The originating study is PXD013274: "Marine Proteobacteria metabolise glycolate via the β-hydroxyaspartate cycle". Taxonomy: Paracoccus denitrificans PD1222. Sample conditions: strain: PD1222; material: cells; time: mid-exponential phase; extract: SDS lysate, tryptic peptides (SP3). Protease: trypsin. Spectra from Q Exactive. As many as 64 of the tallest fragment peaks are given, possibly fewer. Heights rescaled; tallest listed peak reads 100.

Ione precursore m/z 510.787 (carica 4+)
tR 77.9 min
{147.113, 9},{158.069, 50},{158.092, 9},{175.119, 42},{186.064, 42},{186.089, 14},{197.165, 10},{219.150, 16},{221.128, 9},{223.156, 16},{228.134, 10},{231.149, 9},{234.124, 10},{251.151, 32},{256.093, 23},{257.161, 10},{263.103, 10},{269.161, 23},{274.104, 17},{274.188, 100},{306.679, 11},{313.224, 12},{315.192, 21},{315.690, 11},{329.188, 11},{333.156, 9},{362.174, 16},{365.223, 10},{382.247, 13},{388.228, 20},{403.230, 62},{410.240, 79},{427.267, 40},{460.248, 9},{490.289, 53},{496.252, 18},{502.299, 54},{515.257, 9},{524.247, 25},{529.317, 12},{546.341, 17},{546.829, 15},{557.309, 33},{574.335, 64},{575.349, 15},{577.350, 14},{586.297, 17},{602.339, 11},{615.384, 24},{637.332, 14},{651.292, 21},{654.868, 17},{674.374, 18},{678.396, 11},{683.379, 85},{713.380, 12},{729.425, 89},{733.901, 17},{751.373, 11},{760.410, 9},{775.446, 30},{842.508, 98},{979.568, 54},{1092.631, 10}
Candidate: KLANFTGSELHLNIVEVR [0.99]
Mods: none
Theoretical neutral mass: 2039.1164 Da
Explained intensity: 68%
Backbone bonds with an ion: 14 of 17
Protein: Small ribosomal subunit protein uS3 (rpsC, A1B033)
Residues: 90-107
Protein's organism: Paracoccus denitrificans
Precursor neutral mass: 2039.119 Da
Order taken from the database: K1-A3, S8-E9
Assigned peaks: 175.119 -> y_1, 274.188 -> y_2, 403.230 -> y_3, 502.299 -> y_4, 615.384 -> y_5, 729.425 -> y_6, 842.508 -> y_7, 979.568 -> y_8, 490.289 -> y_8 2+, 546.829 -> y_9 2+, 654.868 -> y_11 2+, 683.379 -> y_12 2+, 733.901 -> y_13 2+, 313.224 -> b_3, 427.267 -> b_4, 574.335 -> b_5, 713.380 -> b_13 2+, 158.092 -> y_1-NH3, 257.161 -> y_2-NH3, 674.374 -> y_12-H2O 2+, 410.240 -> b_4-NH3, 557.309 -> b_5-NH3, 329.188 -> b_6-H2O 2+, 546.341 -> a_5, 186.089 -> int(AN), 223.156 -> int(LH-CO), 228.134 -> int(LN), 251.151 -> int(LH), 256.093 -> int(GSE-H2O), 274.104 -> int(GSE), 333.156 -> int(ANF)